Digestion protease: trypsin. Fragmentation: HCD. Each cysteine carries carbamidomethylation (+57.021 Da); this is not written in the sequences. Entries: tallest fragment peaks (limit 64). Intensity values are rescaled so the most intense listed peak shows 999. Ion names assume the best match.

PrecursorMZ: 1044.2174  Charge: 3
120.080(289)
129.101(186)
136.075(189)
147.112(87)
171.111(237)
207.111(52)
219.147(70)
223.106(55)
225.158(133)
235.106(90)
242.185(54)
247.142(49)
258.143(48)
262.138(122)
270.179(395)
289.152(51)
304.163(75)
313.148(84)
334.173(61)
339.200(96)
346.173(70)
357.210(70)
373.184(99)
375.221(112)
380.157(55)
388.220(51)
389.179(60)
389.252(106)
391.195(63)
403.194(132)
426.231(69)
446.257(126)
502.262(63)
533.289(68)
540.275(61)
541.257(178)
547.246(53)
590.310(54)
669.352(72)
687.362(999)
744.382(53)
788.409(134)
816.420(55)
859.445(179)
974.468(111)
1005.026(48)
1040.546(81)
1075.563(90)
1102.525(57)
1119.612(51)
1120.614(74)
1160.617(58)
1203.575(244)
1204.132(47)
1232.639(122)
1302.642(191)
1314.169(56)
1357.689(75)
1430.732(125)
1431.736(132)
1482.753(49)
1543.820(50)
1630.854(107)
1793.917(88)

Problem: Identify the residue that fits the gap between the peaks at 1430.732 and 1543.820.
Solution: The gap amounts to 113.088; the matching residue is leucine or isoleucine (L/I) at residue mass 113.084.

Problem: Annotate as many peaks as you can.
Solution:
y1 +K: 147.112
y2 +D: 262.138
y3 +L: 375.221
y4 +A: 446.257
y5 +S: 533.289
y6 +G: 590.310
y7 +P: 687.362
y8 +T: 788.409
y9 +A: 859.445
y10 +D: 974.468
y11 +Q: 1102.525
y12 +T: 1203.575
y13 +V: 1302.642
y14 +K: 1430.732
y15 +L: 1543.820
y16 +S: 1630.854
y17 +Y: 1793.917
y21 2+: 1075.563
y23 2+ +GL: 1160.617
y24 2+ +S: 1204.132
y25 2+ +G: 1232.639
y26 2+ +Y: 1314.169
y27 2+ +S: 1357.689
b2 +IG: 171.111
b3 +V: 270.179
y1-H2O: 129.101
y3-H2O: 357.210
y5-H2O 2+: 258.143
y7-H2O: 669.352
b15-H2O: 1482.753
a3: 242.185
internal-FS-CO: 207.111
internal-VF-CO: 219.147
internal-FS: 235.106
internal-VF: 247.142
internal-GVF: 304.163
internal-PGSA: 313.148
internal-VFS: 334.173
internal-GVFS: 391.195
internal-PGSAL: 426.231
internal-PGSALD: 541.257
imm(F): 120.080
imm(Y): 136.075
y14 isotope: 1431.736

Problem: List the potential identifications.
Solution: IGVFSYGSGLAATLYSLKVTQDATPGSALDK
P(correct): 0.99

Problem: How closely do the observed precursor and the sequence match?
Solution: Theoretical m/z = 1044.2151, thus error = +2.2 ppm.

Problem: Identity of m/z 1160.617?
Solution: m/z 1160.617 is assigned as y23 2+, that is, the last 23 residues (GLAATLYSLKVTQDATPGSALDK), charge 2+.

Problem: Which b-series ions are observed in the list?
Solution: b2 and b3.